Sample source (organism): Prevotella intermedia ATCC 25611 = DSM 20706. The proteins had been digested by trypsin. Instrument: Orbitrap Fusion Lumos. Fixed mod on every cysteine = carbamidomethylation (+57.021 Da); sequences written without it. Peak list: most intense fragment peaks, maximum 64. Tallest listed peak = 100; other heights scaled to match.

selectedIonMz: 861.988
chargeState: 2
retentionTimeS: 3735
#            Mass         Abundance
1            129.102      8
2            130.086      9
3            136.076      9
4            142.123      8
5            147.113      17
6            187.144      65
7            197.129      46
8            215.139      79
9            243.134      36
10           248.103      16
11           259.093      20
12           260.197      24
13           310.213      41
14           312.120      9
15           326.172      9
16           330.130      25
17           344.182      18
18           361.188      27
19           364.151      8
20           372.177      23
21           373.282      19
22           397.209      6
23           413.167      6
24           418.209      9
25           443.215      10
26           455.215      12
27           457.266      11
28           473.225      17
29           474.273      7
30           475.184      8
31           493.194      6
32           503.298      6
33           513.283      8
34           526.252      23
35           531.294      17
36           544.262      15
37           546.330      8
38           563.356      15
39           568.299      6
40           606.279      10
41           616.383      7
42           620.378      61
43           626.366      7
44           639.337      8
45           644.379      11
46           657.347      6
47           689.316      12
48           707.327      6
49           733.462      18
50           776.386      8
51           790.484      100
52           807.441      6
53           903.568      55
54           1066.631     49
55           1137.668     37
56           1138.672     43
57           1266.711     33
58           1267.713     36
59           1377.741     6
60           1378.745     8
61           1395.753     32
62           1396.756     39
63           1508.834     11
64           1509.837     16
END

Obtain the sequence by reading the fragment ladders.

Neutral mass 1721.961 Da (precursor m/z 861.988, 2+).

y ions: C-terminus first, starting mass water plus a proton (19.018):
y1 147.113: +128.095 = K
y2 260.197: +113.084 = L/I
y3 373.282: +113.085 = L/I
y4 563.356: +190.074 = W(+3.99)
y5 620.378: +57.022 = G
y6 733.462: +113.084 = L/I
y7 790.484: +57.022 = G
y8 903.568: +113.084 = L/I
y9 1066.631: +163.063 = Y
y10 1137.668: +71.037 = A
y11 1266.711: +129.043 = E
y12 1395.753: +129.042 = E
y13 1508.834: +113.081 = L/I
End of the y ladder to MH+: 214.13 = a gap, perhaps L/I + T

The b ladder begins at 1.007 (a proton) and is read from the N-terminus:
b2 215.139: +214.132 = a gap, perhaps L/I + T
b4 457.266: +242.127 = a gap, perhaps E + L/I, or K + N
b6 657.347: +200.081 = a gap, perhaps A + E

Partial sequence: <gap 214.132>LEEAYLGLGW(kyn)LLK. Leu and Ile weigh the same, so both are written L.

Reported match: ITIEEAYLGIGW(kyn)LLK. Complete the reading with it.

214.132: IT, 214.132 by calculation
The peptide's calculated mass is 1721.960 Da.

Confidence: very likely, 90%
Matched peaks: 129.102 is y1-H2O, 130.086 is y1-NH3, 136.076 is imm Y, 147.113 is y1, 187.144 is a2, 197.129 is b2-H2O, 215.139 is b2, 243.134 is IE internal, 248.103 is GW(kyn) internal, 259.093 is EE internal, 260.197 is y2, 310.213 is b3-H2O, 312.120 is EEA-H2O internal, 326.172 is TIE-H2O internal, 330.130 is EEA internal, 344.182 is TIE internal, 361.188 is IGW(kyn) internal, 364.151 is EAY internal, 372.177 is IEE internal, 373.282 is y3, 418.209 is GIGW(kyn) internal, 443.215 is IEEA internal, 457.266 is b4, 473.225 is TIEE internal, 474.273 is IGW(kyn)L internal, 493.194 is EEAY internal, 546.330 is y4-NH3, 563.356 is y4, 568.299 is b5-H2O, 620.378 is y5, 639.337 is b6-H2O, 657.347 is b6, 733.462 is y6, 790.484 is y7, 903.568 is y8, 1066.631 is y9, 1137.668 is y10, 1138.672 is y10+i, 1266.711 is y11, 1267.713 is y11+i, 1377.741 is y12-H2O, 1378.745 is y12-H2O+i, 1395.753 is y12, 1396.756 is y12+i, 1508.834 is y13, 1509.837 is y13+i